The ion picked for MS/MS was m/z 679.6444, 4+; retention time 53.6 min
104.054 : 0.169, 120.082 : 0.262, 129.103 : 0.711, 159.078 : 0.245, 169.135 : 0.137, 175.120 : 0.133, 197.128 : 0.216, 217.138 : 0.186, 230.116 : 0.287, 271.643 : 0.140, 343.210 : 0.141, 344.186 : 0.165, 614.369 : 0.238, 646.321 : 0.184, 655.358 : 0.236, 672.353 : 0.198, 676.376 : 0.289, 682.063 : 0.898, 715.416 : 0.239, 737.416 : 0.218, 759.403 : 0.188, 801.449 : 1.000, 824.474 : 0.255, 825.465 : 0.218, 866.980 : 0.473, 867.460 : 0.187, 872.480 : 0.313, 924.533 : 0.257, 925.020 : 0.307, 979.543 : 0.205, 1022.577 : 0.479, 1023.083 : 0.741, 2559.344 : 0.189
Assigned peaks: y7 (824.474), y17 2+ (924.533), y19 2+ (1022.577), y19 3+ (682.063), b2 (159.078), b3 (230.116), b7 (672.353), TEL internal (344.186), y19 2+ M+1 (1023.083)
Interpretation: TGATELVPVAEVAQKVQGIVQKALEH
Confidence: tentative, 60%
Other contenders: something unlisted [tentative, 40%]
Neutral mass: 2714.548 Da

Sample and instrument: Taxonomy: Acididesulfobacillus acetoxydans. The sample: strain: DSM 29876; material: cells; medium: anoxic basal medium with glycerol and yeast extract; time: mid-exponential phase; treatment: sulfate as electron acceptor (20 mM sulfate). enzyme=trypsin. Spectra from Orbitrap Exploris 480, fragmentation method HCD.